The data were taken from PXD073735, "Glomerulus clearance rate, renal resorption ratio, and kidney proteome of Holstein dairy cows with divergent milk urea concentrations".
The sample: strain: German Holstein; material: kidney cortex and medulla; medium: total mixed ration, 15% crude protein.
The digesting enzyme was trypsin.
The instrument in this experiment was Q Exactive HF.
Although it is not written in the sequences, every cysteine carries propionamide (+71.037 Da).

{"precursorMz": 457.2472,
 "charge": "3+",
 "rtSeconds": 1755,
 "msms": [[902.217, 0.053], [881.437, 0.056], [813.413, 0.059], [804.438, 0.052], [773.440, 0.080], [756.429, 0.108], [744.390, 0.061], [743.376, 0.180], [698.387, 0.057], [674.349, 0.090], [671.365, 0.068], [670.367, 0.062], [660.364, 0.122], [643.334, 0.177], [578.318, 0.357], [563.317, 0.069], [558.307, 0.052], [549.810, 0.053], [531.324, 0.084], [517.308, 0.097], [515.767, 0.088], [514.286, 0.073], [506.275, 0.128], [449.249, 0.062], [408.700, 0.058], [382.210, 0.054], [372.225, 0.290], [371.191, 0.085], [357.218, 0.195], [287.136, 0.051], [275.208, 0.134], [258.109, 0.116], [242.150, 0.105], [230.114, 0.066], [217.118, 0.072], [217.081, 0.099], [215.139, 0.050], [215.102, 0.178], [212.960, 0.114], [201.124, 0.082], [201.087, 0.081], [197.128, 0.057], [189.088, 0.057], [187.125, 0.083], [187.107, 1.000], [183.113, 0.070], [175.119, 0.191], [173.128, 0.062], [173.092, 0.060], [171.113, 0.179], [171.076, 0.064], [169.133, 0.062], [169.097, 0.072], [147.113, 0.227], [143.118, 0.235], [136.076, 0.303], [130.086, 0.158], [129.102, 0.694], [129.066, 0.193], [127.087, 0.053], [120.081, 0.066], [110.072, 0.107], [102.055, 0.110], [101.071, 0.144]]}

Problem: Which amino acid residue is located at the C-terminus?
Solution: Lysine, symbol K.

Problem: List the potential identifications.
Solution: DVGAGTLLHGCKK, high, 99%

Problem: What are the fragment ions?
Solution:
m/z 187.107: a2
m/z 129.102: y1-H2O
m/z 578.318: y11++
m/z 147.113: y1
m/z 215.102: b2
m/z 643.334: y5
m/z 130.086: y1-NH3
m/z 275.208: y2
m/z 506.275: y4
m/z 110.072: Imm-H
m/z 514.286: y9++
m/z 230.114: internal AGT
m/z 449.249: y3
m/z 549.810: y10++
m/z 287.136: internal GAGT